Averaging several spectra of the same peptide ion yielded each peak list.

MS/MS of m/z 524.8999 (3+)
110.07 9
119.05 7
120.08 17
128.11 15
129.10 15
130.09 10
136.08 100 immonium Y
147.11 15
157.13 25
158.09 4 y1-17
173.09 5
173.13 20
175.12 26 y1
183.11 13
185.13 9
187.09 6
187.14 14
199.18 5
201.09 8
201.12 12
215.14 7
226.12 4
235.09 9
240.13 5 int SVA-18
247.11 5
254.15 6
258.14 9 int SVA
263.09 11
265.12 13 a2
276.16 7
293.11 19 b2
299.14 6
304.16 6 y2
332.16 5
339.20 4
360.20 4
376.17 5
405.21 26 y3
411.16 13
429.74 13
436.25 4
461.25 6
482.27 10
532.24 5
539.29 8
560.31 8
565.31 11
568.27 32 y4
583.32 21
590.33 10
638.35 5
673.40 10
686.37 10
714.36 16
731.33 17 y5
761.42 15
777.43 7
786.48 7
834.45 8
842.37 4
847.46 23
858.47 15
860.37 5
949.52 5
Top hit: YEYSVAEYYTER [very high, 99%]
Formula: C72H97N15O25
Bond coverage: 6 of 11

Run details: The sample material stems from Escherichia coli. These are HCD spectra.